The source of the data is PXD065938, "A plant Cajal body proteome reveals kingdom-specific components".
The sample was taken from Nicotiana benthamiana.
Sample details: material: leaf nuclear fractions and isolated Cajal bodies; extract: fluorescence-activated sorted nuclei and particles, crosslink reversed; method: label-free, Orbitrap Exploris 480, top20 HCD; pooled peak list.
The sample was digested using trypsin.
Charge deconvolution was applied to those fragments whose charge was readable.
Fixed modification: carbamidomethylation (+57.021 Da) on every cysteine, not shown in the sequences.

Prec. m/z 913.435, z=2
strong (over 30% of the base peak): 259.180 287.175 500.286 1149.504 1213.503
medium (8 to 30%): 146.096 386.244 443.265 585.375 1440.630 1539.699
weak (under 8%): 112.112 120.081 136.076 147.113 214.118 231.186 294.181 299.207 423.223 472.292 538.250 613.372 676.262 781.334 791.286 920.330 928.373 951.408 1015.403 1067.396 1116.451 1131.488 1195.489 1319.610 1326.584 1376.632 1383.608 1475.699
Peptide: [Delta:H(2)C(2)]-IFVGGIPTSM[Oxidation]NEDEFK (high)
Modifications: an acetaldehyde adduct on the N-terminus and oxidation on M10; Backbone bonds with an ion: 13 of 15; Observed mass: 1824.855 Da; Stretches of unproven order: I1-F2, N11-E12
Fragment assignments: 147.113: y1 +K, 294.181: y2 +F, 423.223: y3 +E, 538.250: y4 +D, 781.334: y6 +NE, 928.373: y7 +M[Oxidation], 1015.403: y8 +S, 1116.451: y9 +T, 1213.503: y10 +P, 1326.584: y11 +I, 1383.608: y12 +G, 1440.630: y13 +G, 1539.699: y14 +V, 287.175: b2 +[Delta:H(2)C(2)]-IF, 386.244: b3 +V, 443.265: b4 +G, 500.286: b5 +G, 613.372: b6 +I, 951.408: y8-CH4SO, 1149.504: y10-CH4SO, 1195.489: y10-H2O, 1319.610: y12-CH4SO, 1376.632: y13-CH4SO, 1475.699: y14-CH4SO, 112.112: a1, 259.180: a2, 472.292: a5, 585.375: a6, 214.118: int VGG, 676.262: int PTSM[Oxidation]NE, 120.081: imm F